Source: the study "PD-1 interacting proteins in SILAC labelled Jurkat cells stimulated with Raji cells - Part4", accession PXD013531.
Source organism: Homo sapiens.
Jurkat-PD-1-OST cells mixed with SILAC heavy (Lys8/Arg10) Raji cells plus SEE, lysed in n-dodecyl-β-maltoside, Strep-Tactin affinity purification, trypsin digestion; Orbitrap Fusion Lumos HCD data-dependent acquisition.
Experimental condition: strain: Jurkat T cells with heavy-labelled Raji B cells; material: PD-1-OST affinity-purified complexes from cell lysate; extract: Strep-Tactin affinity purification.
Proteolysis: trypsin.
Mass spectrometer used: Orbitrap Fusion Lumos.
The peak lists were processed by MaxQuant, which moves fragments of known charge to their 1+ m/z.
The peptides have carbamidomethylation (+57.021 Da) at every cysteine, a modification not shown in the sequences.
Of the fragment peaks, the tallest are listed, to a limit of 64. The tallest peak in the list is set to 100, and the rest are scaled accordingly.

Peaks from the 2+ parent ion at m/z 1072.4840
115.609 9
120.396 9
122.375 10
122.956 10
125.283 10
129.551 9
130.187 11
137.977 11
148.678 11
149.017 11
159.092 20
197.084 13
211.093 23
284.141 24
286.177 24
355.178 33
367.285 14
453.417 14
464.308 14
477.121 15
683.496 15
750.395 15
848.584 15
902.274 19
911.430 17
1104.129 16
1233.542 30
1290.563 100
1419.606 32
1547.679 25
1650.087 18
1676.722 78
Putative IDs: {"APWIEQEGPEYWDQETR(+10)": "probable"}
Modified residues: a heavy SILAC label on R17 | Chemical formula: C90[13C]6H132N20[15N]4O32 | Precursor error: +0.6 ppm | Bond coverage: 7 of 16 | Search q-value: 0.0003 | Protein: HLA class I histocompatibility antigen, A alpha chain (HLA-A, P04439) | Location: 73-89 | Measured neutral mass: 2142.953 Da | Order not shown by the fragments: A1-W3, P9-E15, T16-R17
Peak identities: 1290.563 (y10), 1676.722 (y13), 355.178 (b3), 1419.606 (y11), 1233.542 (y9), 1547.679 (y12), 286.177 (y2), 284.141 (internal PW), 159.092 (imm. W), 911.430 (b8)